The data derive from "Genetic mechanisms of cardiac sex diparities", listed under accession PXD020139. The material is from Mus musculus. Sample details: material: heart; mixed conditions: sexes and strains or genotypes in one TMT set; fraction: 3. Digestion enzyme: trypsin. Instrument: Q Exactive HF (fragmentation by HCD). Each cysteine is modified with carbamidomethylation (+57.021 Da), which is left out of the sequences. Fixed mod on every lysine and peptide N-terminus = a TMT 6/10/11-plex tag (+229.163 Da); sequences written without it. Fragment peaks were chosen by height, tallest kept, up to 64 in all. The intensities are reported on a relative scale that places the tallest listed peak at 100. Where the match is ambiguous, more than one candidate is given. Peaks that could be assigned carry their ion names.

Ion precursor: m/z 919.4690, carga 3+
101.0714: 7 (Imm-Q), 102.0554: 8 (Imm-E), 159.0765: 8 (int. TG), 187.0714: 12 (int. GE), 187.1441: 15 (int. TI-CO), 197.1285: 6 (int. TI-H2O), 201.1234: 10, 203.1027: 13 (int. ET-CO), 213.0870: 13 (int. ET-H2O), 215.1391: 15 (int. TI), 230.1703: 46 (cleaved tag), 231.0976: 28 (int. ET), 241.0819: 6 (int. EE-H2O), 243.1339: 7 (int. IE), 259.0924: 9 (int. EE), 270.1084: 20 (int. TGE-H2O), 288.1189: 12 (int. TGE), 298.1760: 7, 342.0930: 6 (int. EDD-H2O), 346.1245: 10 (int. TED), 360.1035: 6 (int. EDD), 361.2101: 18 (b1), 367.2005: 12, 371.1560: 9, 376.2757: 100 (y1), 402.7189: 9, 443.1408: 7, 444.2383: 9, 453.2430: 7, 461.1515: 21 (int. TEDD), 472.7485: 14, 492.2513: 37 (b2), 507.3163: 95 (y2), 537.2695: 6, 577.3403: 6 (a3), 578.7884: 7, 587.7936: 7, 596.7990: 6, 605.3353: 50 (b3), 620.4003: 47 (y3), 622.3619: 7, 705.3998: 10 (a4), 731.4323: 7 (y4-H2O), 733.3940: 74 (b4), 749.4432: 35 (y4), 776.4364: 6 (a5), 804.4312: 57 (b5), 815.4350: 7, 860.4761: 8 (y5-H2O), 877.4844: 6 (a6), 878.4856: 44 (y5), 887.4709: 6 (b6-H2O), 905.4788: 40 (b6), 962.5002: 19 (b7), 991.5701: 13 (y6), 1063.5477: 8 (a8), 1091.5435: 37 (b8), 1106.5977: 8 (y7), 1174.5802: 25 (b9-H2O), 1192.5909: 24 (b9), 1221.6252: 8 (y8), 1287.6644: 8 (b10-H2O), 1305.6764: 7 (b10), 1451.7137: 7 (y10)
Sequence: MMLQATGETITEDDIEELMK - 99%
Error: +4.2 ppm; Intensity explained: 90%; Bond coverage: 18 of 19; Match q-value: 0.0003; Source protein: Troponin C, slow skeletal and cardiac muscles (Tnnc1, P19123); Residues: 119-138; Protein's organism: Mus musculus; Precursor neutral mass: 2755.385 Da